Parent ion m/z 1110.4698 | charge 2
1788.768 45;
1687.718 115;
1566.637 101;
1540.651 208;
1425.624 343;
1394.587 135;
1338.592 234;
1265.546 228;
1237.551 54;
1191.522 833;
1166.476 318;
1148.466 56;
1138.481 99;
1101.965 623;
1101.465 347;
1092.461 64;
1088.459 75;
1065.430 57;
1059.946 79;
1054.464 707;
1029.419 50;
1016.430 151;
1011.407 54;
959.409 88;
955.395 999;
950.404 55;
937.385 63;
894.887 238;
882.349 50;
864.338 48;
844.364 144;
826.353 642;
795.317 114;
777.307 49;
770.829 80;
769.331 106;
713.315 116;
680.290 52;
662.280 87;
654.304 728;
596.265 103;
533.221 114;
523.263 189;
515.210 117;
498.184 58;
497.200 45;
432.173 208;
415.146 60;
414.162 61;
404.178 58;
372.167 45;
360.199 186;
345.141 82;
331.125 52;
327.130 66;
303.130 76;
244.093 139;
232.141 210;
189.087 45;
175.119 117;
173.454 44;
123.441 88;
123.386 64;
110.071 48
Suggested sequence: TSNETFDSFHVEGDMYQGR - 99%
Chemical formula: C94H134N26O35S; Calculated mass: 2218.9226 Da; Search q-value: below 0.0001; Source protein: Outer membrane porin (SMUL_0926, A0AA86AMI0); Protein positions: 281-299; Protein's organism: Sulfurospirillum multivorans; Observed mass: 2218.925 Da; Order taken from the database: none
Peak assignments:
m/z 175.119: y1
m/z 232.141: y2
m/z 360.199: y3
m/z 523.263: y4
m/z 654.304: y5
m/z 769.331: y6
m/z 826.353: y7
m/z 955.395: y8
m/z 1054.464: y9
m/z 1191.522: y10
m/z 596.265: y10^2
m/z 1338.592: y11
m/z 1425.624: y12
m/z 713.315: y12^2
m/z 1540.651: y13
m/z 770.829: y13^2
m/z 1687.718: y14
m/z 844.364: y14^2
m/z 1788.768: y15
m/z 894.887: y15^2
m/z 959.409: y16^2
m/z 1016.430: y17^2
m/z 1059.946: y18^2
m/z 189.087: b2
m/z 303.130: b3
m/z 432.173: b4
m/z 533.221: b5
m/z 680.290: b6
m/z 795.317: b7
m/z 882.349: b8
m/z 1029.419: b9
m/z 1166.476: b10
m/z 1265.546: b11
m/z 1394.587: b12
m/z 1566.637: b14
m/z 937.385: y8-H2O
m/z 950.404: y16-H2O^2
m/z 414.162: b4-H2O
m/z 415.146: b4-NH3
m/z 515.210: b5-H2O
m/z 662.280: b6-H2O
m/z 777.307: b7-H2O
m/z 864.338: b8-H2O
m/z 1011.407: b9-H2O
m/z 1148.466: b10-H2O
m/z 404.178: a4
m/z 1138.481: a10
m/z 1237.551: a11
m/z 1101.465: parent-H2O^2
m/z 1101.965: parent-NH3^2
m/z 244.093: int NE
m/z 327.130: int NET-H2O
m/z 331.125: int SNE
m/z 345.141: int NET
m/z 372.167: int SFH
m/z 110.071: immonium H

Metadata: Species listed for the study: Sulfurospirillum multivorans and Sulfurospirillum cavolei NBRC 109482. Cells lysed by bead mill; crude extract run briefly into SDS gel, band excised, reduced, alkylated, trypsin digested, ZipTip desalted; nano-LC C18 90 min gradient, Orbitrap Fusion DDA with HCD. Conditions of this sample: material: cells; extract: crude extract, short SDS gel cleanup. The protease used was trypsin. Instrument used: Orbitrap Fusion. Fragmentation used: HCD.